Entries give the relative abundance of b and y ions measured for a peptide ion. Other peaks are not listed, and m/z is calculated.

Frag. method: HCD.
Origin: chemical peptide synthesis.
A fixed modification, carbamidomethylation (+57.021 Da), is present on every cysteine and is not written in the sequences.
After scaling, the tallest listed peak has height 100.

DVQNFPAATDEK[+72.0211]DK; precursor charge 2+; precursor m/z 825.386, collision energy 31
147.113 | 3 (y1)
215.103 | 27 (b2)
343.161 | 22 (b3)
457.204 | 25 (b4)
462.256 | 12 (y3)
475.227 | 1 (y8²⁺)
523.754 | 8 (y9²⁺)
591.298 | 12 (y4)
597.288 | 1 (y10²⁺)
604.273 | 28 (b5)
701.325 | 1 (b6)
706.325 | 8 (y5)
772.362 | 1 (b7)
807.373 | 18 (y6)
843.400 | 1 (b8)
878.410 | 16 (y7)
944.447 | 1 (b9)
949.447 | 9 (y8)
1046.500 | 100 (y9)
1188.517 | 1 (b11)
1193.568 | 15 (y10)
1307.611 | 8 (y11)

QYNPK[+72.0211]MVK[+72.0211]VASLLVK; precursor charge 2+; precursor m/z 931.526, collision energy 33
147.113 | 32 (y1)
246.181 | 29 (y2)
292.129 | 54 (b2)
359.265 | 21 (y3)
406.172 | 48 (b3)
472.349 | 11 (y4)
503.225 | 18 (b4)
559.381 | 18 (y5)
616.821 | 5 (b9²⁺)
630.419 | 44 (y6)
703.341 | 7 (b5)
728.944 | 78 (y12²⁺)
729.487 | 17 (y7)
834.381 | 10 (b6)
929.603 | 66 (y8)
933.450 | 7 (b7)
1028.671 | 61 (y9)
1133.566 | 5 (b8)
1159.712 | 76 (y10)
1359.828 | 17 (y11)
1456.881 | 100 (y12)
1570.924 | 20 (y13)

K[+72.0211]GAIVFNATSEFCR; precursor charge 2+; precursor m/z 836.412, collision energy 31
175.119 | 22 (y1)
258.145 | 25 (b2)
329.182 | 100 (b3)
442.266 | 29 (b4)
482.218 | 1 (y3)
531.285 | 4 (b10²⁺)
541.334 | 6 (b5)
688.403 | 2 (b6)
749.356 | 3 (b13²⁺)
802.446 | 1 (b7)
873.483 | 2 (b8)
984.420 | 1 (y8)
1230.557 | 1 (y10)
1343.641 | 1 (y11)
1471.700 | 4 (y13)
1497.704 | 1 (b13)

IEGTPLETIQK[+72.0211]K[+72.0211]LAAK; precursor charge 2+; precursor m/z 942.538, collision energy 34
147.113 | 61 (y1)
218.150 | 22 (y2)
243.134 | 100 (b2)
289.187 | 33 (y3)
300.155 | 49 (b3)
401.203 | 9 (b4)
402.271 | 24 (y4)
498.256 | 9 (b5)
602.387 | 45 (y5)
742.440 | 22 (y12²⁺)
802.503 | 39 (y6)
930.562 | 40 (y7)
1043.646 | 31 (y8)
1144.694 | 60 (y9)
1273.736 | 45 (y10)
1386.820 | 13 (y11)
1483.873 | 59 (y12)
1641.942 | 13 (y14)

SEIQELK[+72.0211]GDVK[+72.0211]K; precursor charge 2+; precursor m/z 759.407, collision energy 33
147.113 | 44 (y1)
217.082 | 100 (b2)
330.166 | 25 (b3)
347.229 | 46 (y2)
446.297 | 25 (y3)
458.225 | 11 (b4)
561.324 | 13 (y4)
587.267 | 19 (b5)
618.346 | 83 (y5)
818.462 | 62 (y6)
931.546 | 63 (y7)
1060.589 | 64 (y8)
1188.647 | 33 (y9)
1301.731 | 12 (y10)

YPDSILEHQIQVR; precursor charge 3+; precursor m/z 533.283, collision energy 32
175.119 | 69 (y1)
261.123 | 23 (b2)
274.187 | 12 (y2)
376.150 | 7 (b3)
390.727 | 32 (y6²⁺)
402.246 | 27 (y3)
455.249 | 6 (y7²⁺)
463.182 | 4 (b4)
478.230 | 6 (b8²⁺)
511.791 | 97 (y8²⁺)
515.330 | 87 (y4)
568.333 | 18 (y9²⁺)
576.266 | 2 (b5)
611.849 | 72 (y10²⁺)
643.389 | 58 (y5)
662.830 | 1 (b11²⁺)
669.362 | 100 (y11²⁺)
689.350 | 9 (b6)
717.889 | 91 (y12²⁺)
780.448 | 57 (y6)
818.393 | 2 (b7)
909.490 | 44 (y7)
955.452 | 1 (b8)
1022.574 | 27 (y8)
1083.510 | 4 (b9)
1135.658 | 3 (y9)
1337.717 | 1 (y11)

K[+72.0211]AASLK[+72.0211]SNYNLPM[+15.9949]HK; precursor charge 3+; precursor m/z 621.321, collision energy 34
147.113 | 18 (y1)
264.634 | 3 (y4²⁺)
272.160 | 29 (b2)
284.172 | 25 (y2)
343.198 | 49 (b3)
372.219 | 12 (b6²⁺)
415.735 | 4 (b7²⁺)
430.230 | 12 (b4)
431.207 | 7 (y3)
528.260 | 100 (y4)
543.314 | 27 (b5)
554.288 | 8 (b9²⁺)
560.266 | 5 (y9²⁺)
641.344 | 20 (y5)
743.430 | 13 (b6)
755.387 | 32 (y6)
795.901 | 4 (y13²⁺)
918.450 | 18 (y7)
944.505 | 9 (b8)
1032.493 | 10 (y8)
1119.525 | 28 (y9)
1319.641 | 7 (y10)

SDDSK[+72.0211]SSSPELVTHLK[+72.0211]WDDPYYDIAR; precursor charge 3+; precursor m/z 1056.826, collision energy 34
175.119 | 12 (y1)
203.066 | 13 (b2)
246.156 | 5 (y2)
318.093 | 14 (b3)
359.240 | 21 (y3)
405.125 | 7 (b4)
474.267 | 4 (y4)
605.241 | 4 (b5)
637.330 | 3 (y5)
692.273 | 3 (b6)
882.423 | 5 (y13²⁺)
897.446 | 100 (y7)
932.947 | 4 (y14²⁺)
982.481 | 2 (y15²⁺)
1012.473 | 14 (y8)
1039.023 | 3 (y16²⁺)
1127.500 | 12 (y9)
1152.071 | 12 (y18²⁺)
1195.587 | 2 (y19²⁺)
1239.103 | 4 (y20²⁺)
1282.619 | 9 (y21²⁺)
1313.580 | 21 (y10)
1382.677 | 3 (y22²⁺)
1513.696 | 20 (y11)
1626.780 | 14 (y12)
1763.839 | 7 (y13)
1864.886 | 9 (y14)

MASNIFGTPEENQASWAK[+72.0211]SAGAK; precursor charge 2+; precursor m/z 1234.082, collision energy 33
147.113 | 36 (y1)
203.085 | 67 (b2)
275.171 | 51 (y3)
346.208 | 42 (y4)
404.160 | 65 (b4)
433.241 | 100 (y5)
517.244 | 69 (b5)
633.357 | 54 (y6)
704.394 | 77 (y7)
890.473 | 38 (y8)
977.505 | 52 (y9)
1048.542 | 30 (y10)

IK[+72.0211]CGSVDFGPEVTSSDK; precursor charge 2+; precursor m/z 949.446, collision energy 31
147.113 | 38 (y1)
262.140 | 11 (y2)
314.207 | 100 (b2)
349.172 | 11 (y3)
436.204 | 24 (y4)
531.260 | 29 (b4)
537.251 | 50 (y5)
591.270 | 1 (y11²⁺)
618.292 | 2 (b5)
636.320 | 18 (y6)
832.387 | 1 (b7)
862.415 | 10 (y8)
892.904 | 2 (y16²⁺)
919.437 | 52 (y9)
1036.477 | 1 (b9)
1066.505 | 26 (y10)
1133.530 | 1 (b10)
1181.532 | 54 (y11)
1280.600 | 24 (y12)
1367.633 | 11 (y13)
1424.654 | 20 (y14)

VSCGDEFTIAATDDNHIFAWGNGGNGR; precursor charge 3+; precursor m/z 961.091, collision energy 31
175.119 | 17 (y1)
187.108 | 15 (b2)
232.140 | 7 (y2)
346.183 | 2 (y3)
347.138 | 5 (b3)
403.205 | 4 (y4)
404.160 | 2 (b4)
444.707 | 1 (y9²⁺)
460.226 | 14 (y5)
518.241 | 1 (y10²⁺)
519.187 | 8 (b5)
574.269 | 11 (y6)
631.291 | 70 (y7)
643.313 | 5 (y12²⁺)
648.229 | 8 (b6)
700.334 | 8 (y13²⁺)
757.848 | 5 (y14²⁺)
795.298 | 6 (b7)
815.361 | 4 (y15²⁺)
817.370 | 45 (y8)
865.885 | 13 (y16²⁺)
888.407 | 39 (y9)
896.345 | 1 (b8)
901.404 | 30 (y17²⁺)
936.922 | 66 (y18²⁺)
993.464 | 32 (y19²⁺)
1009.430 | 1 (b9)
1035.475 | 100 (y10)
1043.988 | 41 (y20²⁺)
1080.467 | 2 (b10)
1117.522 | 23 (y21²⁺)
1125.992 | 1 (b20²⁺)
1148.560 | 43 (y11)
1151.504 | 1 (b11)
1182.044 | 11 (y22²⁺)
1239.557 | 2 (y23²⁺)
1240.035 | 9 (b23²⁺)
1268.068 | 9 (y24²⁺)
1268.545 | 10 (b24²⁺)
1285.619 | 9 (y12)
1348.083 | 4 (y25²⁺)
1391.599 | 3 (y26²⁺)
1399.661 | 9 (y13)
1514.688 | 2 (y14)
1596.648 | 1 (b15)
1629.715 | 6 (y15)
1730.763 | 5 (y16)
1801.800 | 4 (y17)
1872.837 | 3 (y18)

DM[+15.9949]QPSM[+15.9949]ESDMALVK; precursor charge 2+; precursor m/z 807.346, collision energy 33
147.113 | 23 (y1)
246.181 | 20 (y2)
263.070 | 93 (b2)
359.265 | 12 (y3)
391.128 | 34 (b3)
430.302 | 15 (y4)
561.343 | 11 (y5)
612.286 | 22 (y11²⁺)
763.402 | 12 (y7)
892.444 | 14 (y8)
1039.480 | 9 (y9)
1126.512 | 19 (y10)
1223.565 | 100 (y11)